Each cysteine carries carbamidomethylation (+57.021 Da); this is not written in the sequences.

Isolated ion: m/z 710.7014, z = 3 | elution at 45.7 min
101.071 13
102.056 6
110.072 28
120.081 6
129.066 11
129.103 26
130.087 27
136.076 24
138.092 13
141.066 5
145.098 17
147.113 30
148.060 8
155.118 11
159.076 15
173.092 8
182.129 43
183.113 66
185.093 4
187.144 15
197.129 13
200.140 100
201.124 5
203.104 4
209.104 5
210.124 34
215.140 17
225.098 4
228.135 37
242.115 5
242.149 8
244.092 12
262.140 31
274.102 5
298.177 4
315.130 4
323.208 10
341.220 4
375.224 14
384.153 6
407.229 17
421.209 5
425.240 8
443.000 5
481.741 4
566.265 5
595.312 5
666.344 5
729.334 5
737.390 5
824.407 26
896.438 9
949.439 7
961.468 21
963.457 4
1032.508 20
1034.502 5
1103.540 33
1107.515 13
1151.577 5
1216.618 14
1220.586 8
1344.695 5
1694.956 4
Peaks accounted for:
147.113	y1
262.140	y2
375.224	y3
595.312	y5
666.344	y6
737.390	y7
824.407	y8
961.468	y9
1032.508	y10
1103.540	y11
1216.618	y12
1344.695	y14
228.135	b2
341.220	b3
129.103	y1-H2O
130.087	y1-NH3
210.124	b2-H2O
323.208	b3-H2O
425.240	b4-NH3
896.438	b10-H2O
101.071	a1
200.140	a2
129.066	internal GA
141.066	internal AS-H2O
145.098	internal TA-CO
159.076	internal AS
173.092	internal TA
187.144	internal IT-CO
197.129	internal IT-H2O
209.104	internal AH
215.140	internal IT
225.098	internal HS
242.149	internal GAI
244.092	internal ADG
274.102	internal SAD
315.130	internal ADGA
110.072	H immonium
136.076	Y immonium
ID: QVITASADGAIAAHSAAGYIDK, almost certain
Elemental formula: C92H148N26O32
Monoisotopic mass: 2129.0753 Da
Precursor mass error: +3.3 ppm
Cleavages seen: 14 of 21
Source protein: Thioredoxin reductase (trxB, A0A0B7GWQ5)
Protein positions: 283-304
Measured neutral mass: 2129.082 Da

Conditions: Sample conditions: material: cell pellet. Protein cleavage by trypsin. Instrument = Q Exactive.